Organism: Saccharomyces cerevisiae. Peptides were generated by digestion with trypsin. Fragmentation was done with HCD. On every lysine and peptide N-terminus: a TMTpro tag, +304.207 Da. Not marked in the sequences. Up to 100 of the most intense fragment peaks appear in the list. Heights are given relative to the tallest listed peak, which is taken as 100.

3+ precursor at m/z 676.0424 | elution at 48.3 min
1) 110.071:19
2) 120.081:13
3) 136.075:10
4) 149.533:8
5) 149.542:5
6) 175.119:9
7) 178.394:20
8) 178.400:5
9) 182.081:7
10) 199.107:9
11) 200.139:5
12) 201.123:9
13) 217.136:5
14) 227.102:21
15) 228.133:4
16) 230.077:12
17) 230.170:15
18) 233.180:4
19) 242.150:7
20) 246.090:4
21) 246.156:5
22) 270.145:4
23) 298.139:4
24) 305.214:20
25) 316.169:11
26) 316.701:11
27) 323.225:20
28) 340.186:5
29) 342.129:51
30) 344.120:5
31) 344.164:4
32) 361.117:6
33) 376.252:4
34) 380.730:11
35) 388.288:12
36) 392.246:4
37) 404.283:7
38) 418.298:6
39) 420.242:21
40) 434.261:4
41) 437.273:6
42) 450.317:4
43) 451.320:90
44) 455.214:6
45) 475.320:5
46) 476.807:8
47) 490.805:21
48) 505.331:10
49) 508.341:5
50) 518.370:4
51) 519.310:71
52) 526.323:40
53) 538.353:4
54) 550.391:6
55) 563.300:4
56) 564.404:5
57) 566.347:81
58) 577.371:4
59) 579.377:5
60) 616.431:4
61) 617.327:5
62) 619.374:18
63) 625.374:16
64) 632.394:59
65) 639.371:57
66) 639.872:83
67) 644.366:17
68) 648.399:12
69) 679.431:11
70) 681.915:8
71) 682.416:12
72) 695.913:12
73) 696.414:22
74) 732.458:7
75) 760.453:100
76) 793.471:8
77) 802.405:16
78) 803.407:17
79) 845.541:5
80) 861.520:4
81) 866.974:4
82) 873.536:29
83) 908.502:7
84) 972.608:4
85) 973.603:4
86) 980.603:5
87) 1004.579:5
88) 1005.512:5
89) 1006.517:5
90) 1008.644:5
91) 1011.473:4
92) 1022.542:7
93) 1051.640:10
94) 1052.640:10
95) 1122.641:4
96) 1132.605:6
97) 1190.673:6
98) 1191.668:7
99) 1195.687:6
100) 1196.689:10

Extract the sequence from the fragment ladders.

The precursor appears at m/z 676.0424 with charge 3+; its neutral mass is 2025.105 Da.

Start at 19.018 (water plus a proton) and follow the y series from the C-terminus:
y1 451.320: +432.302 = K(+304.21)
y2 566.347: +115.027 = D
y3 679.431: +113.084 = L/I
y4 793.471: +114.040 = N
y5 908.502: +115.031 = D
y6 1022.542: +114.040 = N
MH+ exceeds the last y ion by 1003.57, corresponding to a gap of unknown composition

The b-ion series, read from the N-terminus, with a start of 1.007 (one proton):
b1 420.242: +419.235 = D with the terminal +304.21
b2 519.310: +99.068 = V
b3 632.394: +113.084 = L/I
b4 760.453: +128.059 = Q
b5 873.536: +113.083 = L/I
b6 1004.579: +131.043 = M

The matched peptide is DVIQIMNDNIDK, calculated mass 2025.106 Da. The steps do not tell L from I, so the letters chosen there are not shown by the ladders.

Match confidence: very high
Matched peaks: b4 at 760.45 | y1 at 451.32 | y2 at 566.35 | b2 at 519.31 | b3 at 632.39 | b5 at 873.54 | b1 at 420.24 | intact tag at 305.21 | y3 at 679.43 | y4 at 793.47 | y6 at 1022.54 | a4 at 732.46 | y5 at 908.50 | internal-MND at 361.12 | y6-NH3 iso1 at 1006.52 | b6 at 1004.58 | y6-NH3 at 1005.51 | internal-NDN at 344.12 | a5 at 845.54 | a1 at 392.25